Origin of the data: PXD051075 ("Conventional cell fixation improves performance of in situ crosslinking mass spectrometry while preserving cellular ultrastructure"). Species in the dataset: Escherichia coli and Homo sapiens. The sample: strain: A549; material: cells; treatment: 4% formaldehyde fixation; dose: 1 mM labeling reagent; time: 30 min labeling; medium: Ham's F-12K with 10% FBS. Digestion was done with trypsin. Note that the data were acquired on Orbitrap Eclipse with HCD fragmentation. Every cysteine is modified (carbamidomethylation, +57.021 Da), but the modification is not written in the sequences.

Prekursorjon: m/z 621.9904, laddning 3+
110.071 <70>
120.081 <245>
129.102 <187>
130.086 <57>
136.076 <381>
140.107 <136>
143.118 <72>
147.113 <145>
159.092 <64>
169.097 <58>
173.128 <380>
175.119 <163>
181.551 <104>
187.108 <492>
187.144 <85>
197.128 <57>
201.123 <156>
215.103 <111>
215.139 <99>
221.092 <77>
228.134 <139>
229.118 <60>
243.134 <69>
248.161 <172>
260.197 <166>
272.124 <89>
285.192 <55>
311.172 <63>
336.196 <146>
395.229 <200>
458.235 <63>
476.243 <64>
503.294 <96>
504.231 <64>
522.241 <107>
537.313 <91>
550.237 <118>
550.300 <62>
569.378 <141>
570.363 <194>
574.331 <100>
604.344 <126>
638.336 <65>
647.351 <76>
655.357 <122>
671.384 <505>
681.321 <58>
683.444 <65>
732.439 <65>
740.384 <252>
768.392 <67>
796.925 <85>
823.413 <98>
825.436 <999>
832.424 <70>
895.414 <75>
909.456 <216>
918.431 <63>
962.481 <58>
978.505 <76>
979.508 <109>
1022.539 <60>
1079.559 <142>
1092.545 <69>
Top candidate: DVGLADRFEEYPK(prop)LR, 80% or other, 20%
Measured neutral mass: 1862.949 Da
Fragment matches:
825.436 y13++
187.108 a2+
136.076 imm Y
740.384 y11++
120.081 imm F
175.119 y1+
569.378 y4+
215.103 b2+
272.124 b3+
796.925 y12++
647.351 y9++
732.439 y5+
285.192 y4++